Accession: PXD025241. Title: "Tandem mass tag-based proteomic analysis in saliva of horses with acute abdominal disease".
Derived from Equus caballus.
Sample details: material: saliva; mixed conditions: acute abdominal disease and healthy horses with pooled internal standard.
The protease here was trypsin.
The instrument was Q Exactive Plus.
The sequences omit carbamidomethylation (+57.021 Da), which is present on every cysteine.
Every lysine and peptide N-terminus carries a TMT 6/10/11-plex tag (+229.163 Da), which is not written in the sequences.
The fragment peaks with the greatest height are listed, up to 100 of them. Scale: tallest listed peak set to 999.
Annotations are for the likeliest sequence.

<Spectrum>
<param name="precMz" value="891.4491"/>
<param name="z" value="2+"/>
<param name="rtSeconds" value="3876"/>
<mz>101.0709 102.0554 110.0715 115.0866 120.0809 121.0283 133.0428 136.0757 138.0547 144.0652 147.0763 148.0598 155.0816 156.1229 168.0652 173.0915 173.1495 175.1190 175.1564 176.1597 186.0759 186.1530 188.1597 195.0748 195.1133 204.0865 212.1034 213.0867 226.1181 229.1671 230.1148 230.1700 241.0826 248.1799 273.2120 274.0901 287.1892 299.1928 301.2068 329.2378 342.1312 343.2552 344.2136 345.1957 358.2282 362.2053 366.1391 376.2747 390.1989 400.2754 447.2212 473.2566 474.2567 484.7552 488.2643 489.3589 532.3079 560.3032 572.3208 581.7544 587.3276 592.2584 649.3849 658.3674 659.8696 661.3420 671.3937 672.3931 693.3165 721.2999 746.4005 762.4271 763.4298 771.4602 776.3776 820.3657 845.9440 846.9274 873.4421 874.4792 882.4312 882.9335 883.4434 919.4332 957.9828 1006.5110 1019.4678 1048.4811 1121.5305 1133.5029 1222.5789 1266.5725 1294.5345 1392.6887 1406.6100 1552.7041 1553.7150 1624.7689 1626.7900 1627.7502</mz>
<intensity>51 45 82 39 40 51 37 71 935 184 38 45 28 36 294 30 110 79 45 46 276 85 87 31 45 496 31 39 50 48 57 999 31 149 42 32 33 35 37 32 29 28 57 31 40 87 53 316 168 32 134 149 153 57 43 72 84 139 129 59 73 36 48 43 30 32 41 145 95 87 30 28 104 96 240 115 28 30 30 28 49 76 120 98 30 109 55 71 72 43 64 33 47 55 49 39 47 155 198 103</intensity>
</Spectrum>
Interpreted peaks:
230.1700: cleaved tag
376.2747: y1
776.3776: b5
390.1989: b1
560.3032: b3
447.2212: b2
1006.5110: y6
763.4298: y4
362.2053: a1
532.3079: a3
882.9335: precursor-NH3 2+
1121.5305: y7
489.3589: y2
1222.5789: y8
1392.6887: y10
1019.4678: b7
1406.6100: b10
882.4312: precursor-H2O 2+
649.3849: y3
102.0554: immonium E
1133.5029: b8
133.0428: immonium C(cam)
661.3420: b4
746.4005: y4-NH3
First choice: CGLTDNENCLK
Certainty: 99%
Modified residues: only the fixed ones | Mass error: -1.0 ppm | Backbone bonds with an ion: 9 of 10 | Protein match: VWFD domain-containing protein (A0A3Q2HF40) | Observed mass: 1780.884 Da